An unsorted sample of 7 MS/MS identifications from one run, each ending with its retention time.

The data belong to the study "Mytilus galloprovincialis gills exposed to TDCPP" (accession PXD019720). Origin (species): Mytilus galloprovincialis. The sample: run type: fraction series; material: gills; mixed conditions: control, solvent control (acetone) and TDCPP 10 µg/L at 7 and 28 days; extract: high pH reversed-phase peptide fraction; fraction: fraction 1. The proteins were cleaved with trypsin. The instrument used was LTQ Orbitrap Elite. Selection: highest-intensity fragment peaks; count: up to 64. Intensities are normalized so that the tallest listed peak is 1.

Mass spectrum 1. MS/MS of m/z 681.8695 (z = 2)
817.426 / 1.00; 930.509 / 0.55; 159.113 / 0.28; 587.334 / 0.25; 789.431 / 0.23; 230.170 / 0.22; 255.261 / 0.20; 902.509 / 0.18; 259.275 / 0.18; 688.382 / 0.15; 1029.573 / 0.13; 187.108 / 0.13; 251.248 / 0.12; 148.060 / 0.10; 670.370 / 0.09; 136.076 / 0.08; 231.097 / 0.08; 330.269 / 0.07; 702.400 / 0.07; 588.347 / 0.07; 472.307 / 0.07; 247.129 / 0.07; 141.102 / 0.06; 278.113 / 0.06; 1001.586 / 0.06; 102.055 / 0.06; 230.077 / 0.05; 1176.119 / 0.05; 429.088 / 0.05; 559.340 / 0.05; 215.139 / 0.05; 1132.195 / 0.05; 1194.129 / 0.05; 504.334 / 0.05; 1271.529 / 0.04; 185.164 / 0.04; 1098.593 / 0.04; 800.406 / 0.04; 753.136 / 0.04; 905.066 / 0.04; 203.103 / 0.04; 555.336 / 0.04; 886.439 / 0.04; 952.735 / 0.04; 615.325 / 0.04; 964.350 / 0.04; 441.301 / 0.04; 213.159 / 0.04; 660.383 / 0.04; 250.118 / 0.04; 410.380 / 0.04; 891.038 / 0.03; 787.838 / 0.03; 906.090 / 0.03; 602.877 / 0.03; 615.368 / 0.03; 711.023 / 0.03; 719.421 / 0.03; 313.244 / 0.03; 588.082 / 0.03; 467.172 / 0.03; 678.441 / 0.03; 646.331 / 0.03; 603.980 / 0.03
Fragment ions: {"y1": 148.06, "y2": 247.13, "b2": 230.08, "b3": 587.33, "b4": 688.38, "b5": 817.43, "b6": 930.51, "b7": 1029.57, "b4-H2O": 670.37, "b8-H2O": 1098.59, "a3": 559.34, "a4": 660.38, "a5": 789.43, "a6": 902.51, "a7": 1001.59, "int. VS-CO": 159.11, "int. LV-CO": 185.16, "int. VS": 187.11, "int. TE-CO": 203.10, "int. LV": 213.16, "int. TE": 231.10, "int. NK[TMT6plex]": 472.31, "int. NK[TMT6plex]TE": 702.40, "immonium E": 102.06, "intact tag": 230.17}
Top hit: DNK[TMT6plex]TELVSVE
Chance of being right: 99%
Close rivals: none found
RT (min): 99.7

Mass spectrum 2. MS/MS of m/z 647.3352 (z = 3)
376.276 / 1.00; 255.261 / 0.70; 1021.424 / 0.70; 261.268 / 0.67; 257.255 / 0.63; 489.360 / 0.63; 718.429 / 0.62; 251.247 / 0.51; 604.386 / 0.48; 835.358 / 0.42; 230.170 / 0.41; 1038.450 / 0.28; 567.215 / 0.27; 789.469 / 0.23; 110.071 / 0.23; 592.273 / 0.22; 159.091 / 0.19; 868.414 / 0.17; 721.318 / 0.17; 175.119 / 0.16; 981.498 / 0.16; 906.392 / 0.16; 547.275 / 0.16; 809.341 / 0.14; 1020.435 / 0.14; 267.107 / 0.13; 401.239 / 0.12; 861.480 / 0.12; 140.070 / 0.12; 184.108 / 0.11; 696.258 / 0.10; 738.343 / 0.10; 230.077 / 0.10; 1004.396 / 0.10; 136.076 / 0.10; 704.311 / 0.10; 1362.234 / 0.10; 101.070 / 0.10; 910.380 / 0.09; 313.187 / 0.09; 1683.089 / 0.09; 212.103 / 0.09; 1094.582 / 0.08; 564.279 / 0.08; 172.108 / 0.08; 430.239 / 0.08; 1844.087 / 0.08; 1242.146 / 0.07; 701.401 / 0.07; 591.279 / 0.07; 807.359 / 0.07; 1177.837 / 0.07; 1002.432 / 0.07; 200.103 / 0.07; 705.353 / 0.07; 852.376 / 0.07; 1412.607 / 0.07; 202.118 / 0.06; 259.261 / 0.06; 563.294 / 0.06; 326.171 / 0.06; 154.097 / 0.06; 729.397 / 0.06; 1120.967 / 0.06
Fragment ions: {"y1": 376.28, "y2": 489.36, "y3": 604.39, "y4": 718.43, "y5": 789.47, "b6": 738.34, "b7": 852.38, "b9": 1038.45, "y4-NH3": 701.40, "b2-H2O": 212.10, "b3-NH3": 326.17, "b5-NH3": 592.27, "b6-NH3": 721.32, "b7-NH3": 835.36, "b8-NH3": 906.39, "b9-H2O": 1020.44, "b9-NH3": 1021.42, "a1": 101.07, "a2": 202.12, "int. ND": 230.08, "int. EH": 267.11, "immonium H": 110.07, "intact tag": 230.17}
Top hit: QTLEHENADLANDLK[TMT6plex]
Chance of being right: 99%
Close rivals: none found
RT (min): 89.0

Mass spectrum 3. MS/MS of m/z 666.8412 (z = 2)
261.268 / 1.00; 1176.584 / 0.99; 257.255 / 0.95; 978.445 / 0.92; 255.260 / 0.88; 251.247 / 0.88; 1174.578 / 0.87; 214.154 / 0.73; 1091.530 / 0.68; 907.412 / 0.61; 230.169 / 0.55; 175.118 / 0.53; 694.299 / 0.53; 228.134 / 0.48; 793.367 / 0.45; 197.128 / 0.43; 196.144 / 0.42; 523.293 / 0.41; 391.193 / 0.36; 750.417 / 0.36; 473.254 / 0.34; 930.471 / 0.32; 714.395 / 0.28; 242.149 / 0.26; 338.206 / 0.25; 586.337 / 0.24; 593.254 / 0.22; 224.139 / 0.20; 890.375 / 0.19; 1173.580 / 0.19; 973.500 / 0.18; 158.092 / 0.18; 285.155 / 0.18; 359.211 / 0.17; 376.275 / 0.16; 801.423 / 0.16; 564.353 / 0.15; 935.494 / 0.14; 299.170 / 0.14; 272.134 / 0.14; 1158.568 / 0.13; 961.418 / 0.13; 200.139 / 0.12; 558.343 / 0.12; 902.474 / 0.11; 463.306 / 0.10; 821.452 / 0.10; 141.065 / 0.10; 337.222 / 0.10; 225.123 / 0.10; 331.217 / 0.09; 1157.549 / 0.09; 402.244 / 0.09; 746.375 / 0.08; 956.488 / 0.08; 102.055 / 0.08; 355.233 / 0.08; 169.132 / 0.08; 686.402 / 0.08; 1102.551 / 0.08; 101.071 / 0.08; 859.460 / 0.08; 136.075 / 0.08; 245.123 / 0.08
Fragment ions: {"y1": 175.12, "y3": 391.19, "y5": 593.25, "y6": 694.30, "y7": 793.37, "y8": 907.41, "y9": 978.45, "y10": 1091.53, "b2": 242.15, "b3": 355.23, "b11": 1158.57, "y1-NH3": 158.09, "y2-NH3": 245.12, "y8-NH3": 890.38, "y9-NH3": 961.42, "b2-H2O": 224.14, "b2-NH3": 225.12, "b3-H2O": 337.22, "b3-NH3": 338.21, "a1": 101.07, "a2": 214.15, "int. ANV": 285.16, "int. LAN": 299.17, "immonium E": 102.06}
Top hit: QLLANVTSDESR
Chance of being right: 99%
Close rivals: none found
RT (min): 71.2

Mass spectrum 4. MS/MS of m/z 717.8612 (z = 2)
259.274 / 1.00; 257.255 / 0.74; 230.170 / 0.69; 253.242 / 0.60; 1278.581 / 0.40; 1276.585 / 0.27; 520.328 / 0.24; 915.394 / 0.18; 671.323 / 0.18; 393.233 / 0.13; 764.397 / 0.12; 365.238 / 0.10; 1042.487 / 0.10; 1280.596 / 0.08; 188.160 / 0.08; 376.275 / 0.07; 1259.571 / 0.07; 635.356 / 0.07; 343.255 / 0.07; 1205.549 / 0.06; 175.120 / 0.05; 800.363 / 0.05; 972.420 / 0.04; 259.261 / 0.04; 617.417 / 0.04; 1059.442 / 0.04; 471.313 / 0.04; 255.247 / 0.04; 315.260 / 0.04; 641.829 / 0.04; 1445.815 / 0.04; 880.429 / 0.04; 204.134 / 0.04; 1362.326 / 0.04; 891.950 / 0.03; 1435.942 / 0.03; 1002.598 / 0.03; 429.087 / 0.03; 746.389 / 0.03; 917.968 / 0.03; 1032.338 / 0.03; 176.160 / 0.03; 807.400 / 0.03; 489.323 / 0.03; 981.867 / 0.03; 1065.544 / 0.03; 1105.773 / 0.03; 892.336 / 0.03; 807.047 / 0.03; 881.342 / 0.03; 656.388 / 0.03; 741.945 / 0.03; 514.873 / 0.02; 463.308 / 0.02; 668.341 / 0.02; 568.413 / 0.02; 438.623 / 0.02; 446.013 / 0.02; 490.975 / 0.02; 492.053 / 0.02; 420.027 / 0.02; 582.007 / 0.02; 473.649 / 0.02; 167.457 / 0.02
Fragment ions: {"y1": 376.28, "y2": 463.31, "y3": 520.33, "y4": 635.36, "y5": 764.40, "y7": 1042.49, "b1": 393.23, "b3": 671.32, "b4": 800.36, "b5": 915.39, "b6": 972.42, "b7": 1059.44, "y5-H2O": 746.39, "a1": 365.24, "intact tag": 230.17}
Top hit: [TMT6plex]-YYDEN[Deamidated]GSK[TMT6plex]
Chance of being right: 99%
Close rivals: none found
RT (min): 74.2

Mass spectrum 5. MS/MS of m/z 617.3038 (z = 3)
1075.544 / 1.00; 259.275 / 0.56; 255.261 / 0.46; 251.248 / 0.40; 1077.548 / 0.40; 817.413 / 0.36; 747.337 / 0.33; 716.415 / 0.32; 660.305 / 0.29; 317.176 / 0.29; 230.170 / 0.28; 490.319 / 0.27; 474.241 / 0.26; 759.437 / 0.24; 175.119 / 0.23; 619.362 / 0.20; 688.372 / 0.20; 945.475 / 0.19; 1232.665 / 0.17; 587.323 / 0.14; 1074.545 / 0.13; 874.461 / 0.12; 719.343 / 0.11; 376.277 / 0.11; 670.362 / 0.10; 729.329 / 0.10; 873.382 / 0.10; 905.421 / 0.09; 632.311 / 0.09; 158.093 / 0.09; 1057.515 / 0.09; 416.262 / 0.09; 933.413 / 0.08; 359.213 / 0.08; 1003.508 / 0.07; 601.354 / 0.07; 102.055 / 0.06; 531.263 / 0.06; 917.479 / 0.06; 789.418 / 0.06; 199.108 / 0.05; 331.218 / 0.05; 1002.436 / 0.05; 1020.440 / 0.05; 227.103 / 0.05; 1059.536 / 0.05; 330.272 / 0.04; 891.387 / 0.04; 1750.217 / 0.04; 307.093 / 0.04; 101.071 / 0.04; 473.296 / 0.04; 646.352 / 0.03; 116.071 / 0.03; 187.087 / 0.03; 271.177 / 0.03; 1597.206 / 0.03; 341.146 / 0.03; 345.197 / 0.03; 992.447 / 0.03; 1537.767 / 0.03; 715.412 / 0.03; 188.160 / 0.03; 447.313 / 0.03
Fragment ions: {"y1": 376.28, "y2": 490.32, "y3": 619.36, "y4": 716.42, "b1": 359.21, "b2": 474.24, "b3": 531.26, "b4": 660.31, "b5": 747.34, "b6": 933.41, "b7": 1020.44, "y2-NH3": 473.30, "y3-H2O": 601.35, "b5-H2O": 729.33, "b7-H2O": 1002.44, "a1": 331.22, "a4": 632.31, "a5": 719.34, "a6": 905.42, "int. NPE": 341.15, "immonium E": 102.06, "intact tag": 230.17}
Top hit: [TMT6plex]-EN[Deamidated]GESWSNPENK[TMT6plex]
Chance of being right: 99%
Close rivals: none found
RT (min): 91.6

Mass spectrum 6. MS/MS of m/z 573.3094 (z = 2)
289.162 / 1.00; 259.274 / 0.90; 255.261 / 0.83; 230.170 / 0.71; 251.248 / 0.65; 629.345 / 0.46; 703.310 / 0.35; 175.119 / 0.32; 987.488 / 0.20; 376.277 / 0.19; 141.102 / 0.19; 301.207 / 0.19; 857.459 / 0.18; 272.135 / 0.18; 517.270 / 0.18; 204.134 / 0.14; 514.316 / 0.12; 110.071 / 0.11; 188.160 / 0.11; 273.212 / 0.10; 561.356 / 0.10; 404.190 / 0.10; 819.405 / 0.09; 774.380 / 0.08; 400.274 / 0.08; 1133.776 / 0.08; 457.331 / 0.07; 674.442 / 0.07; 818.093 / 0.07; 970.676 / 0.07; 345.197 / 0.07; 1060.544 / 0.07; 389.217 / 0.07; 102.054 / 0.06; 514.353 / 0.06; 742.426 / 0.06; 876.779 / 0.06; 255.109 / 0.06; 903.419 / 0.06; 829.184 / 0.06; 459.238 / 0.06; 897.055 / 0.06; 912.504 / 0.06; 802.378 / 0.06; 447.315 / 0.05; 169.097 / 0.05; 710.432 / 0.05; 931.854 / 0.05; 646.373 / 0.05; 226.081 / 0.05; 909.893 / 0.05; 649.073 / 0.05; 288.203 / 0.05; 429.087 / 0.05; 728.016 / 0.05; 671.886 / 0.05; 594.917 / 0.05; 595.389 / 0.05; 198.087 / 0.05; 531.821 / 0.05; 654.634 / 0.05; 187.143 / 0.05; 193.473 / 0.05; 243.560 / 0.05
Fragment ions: {"y1": 175.12, "y2": 289.16, "y3": 404.19, "y4": 517.27, "b1": 301.21, "b2": 400.27, "b3": 514.32, "b4": 629.35, "b5": 742.43, "b6": 857.46, "y2-NH3": 272.14, "a1": 273.21, "intact tag": 230.17}
Top hit: [TMT6plex]-AVNDLN[Deamidated]NR
Chance of being right: 99%
Close rivals: none found
RT (min): 52.3

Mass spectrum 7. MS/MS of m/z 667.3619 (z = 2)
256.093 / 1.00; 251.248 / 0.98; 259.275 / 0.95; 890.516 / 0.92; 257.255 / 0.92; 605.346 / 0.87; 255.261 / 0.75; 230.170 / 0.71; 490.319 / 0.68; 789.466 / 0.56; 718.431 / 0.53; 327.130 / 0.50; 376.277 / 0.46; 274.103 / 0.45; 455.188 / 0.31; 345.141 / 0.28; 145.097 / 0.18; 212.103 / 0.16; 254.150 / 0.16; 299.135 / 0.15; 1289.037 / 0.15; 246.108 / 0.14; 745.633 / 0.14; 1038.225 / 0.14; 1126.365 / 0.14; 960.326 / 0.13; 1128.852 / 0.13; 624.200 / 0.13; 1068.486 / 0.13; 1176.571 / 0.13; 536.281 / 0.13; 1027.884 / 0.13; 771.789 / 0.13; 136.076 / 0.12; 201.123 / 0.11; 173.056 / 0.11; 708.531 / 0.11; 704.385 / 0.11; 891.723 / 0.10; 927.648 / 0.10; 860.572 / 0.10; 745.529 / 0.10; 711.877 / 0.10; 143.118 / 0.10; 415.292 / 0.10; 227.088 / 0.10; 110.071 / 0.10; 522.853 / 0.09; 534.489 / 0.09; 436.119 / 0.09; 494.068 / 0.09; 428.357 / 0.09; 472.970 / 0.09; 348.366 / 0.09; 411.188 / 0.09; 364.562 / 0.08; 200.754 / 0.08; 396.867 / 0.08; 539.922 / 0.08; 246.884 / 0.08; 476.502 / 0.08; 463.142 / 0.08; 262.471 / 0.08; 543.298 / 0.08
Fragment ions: {"y1": 376.28, "y2": 490.32, "y3": 605.35, "y4": 718.43, "y5": 789.47, "y6": 890.52, "b2": 173.06, "b3": 274.10, "b4": 345.14, "b3-H2O": 256.09, "b4-H2O": 327.13, "a3": 246.11, "int. VT": 201.12, "intact tag": 230.17}
Top hit: DGTAVTAIDNK[TMT6plex]
Chance of being right: 99%
Close rivals: none found
RT (min): 80.3